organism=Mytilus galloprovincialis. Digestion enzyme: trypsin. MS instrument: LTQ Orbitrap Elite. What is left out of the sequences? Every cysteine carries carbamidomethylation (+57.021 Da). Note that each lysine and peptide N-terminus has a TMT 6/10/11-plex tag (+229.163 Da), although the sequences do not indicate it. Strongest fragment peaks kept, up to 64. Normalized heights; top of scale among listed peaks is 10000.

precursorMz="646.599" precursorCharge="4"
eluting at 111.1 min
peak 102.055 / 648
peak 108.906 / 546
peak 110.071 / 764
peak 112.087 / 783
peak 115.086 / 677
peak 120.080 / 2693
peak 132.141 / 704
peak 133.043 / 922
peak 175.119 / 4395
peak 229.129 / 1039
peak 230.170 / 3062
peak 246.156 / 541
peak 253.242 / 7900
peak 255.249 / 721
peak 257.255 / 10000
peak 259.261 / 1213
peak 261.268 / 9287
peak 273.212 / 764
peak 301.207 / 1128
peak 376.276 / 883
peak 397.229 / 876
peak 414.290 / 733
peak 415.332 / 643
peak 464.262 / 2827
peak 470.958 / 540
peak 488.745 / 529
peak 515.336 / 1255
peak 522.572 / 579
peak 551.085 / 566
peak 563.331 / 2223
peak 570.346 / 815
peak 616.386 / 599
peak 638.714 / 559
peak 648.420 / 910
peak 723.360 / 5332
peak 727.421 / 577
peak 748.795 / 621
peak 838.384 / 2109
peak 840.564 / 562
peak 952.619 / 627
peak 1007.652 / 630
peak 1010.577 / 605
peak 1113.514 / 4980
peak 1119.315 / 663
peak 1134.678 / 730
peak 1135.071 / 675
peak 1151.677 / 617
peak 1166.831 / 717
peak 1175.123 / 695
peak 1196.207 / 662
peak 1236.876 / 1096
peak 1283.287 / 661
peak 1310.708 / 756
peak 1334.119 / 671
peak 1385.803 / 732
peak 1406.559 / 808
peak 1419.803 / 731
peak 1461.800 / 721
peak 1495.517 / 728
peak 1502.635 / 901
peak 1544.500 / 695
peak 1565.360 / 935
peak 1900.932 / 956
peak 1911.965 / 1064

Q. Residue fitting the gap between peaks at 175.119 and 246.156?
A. It works out to 71.037, which fits alanine (A) (residue mass 71.037).

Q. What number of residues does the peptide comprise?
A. 18 residues long.

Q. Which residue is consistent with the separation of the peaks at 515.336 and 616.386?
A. Peak-to-peak difference 101.050; matches threonine (T), residue mass 101.048.

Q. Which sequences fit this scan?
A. ALTTERPKDFQDCVAFAR
Probability: 0.99

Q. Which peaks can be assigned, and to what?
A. 102.055 imm. E, 112.087 imm. R-NH3, 120.080 imm. F, 133.043 imm. C(cam), 175.119 y1, 229.129 y2-NH3, 230.170 intact tag, 246.156 y2, 273.212 a1, 301.207 b1, 414.290 b2, 464.262 y4, 515.336 b3, 563.331 y5, 570.346 internal PKD, 616.386 b4, 723.360 y6, 727.421 b5-H2O, 838.384 y7, 1113.514 y9

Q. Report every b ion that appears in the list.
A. b1, b2, b3 and b4.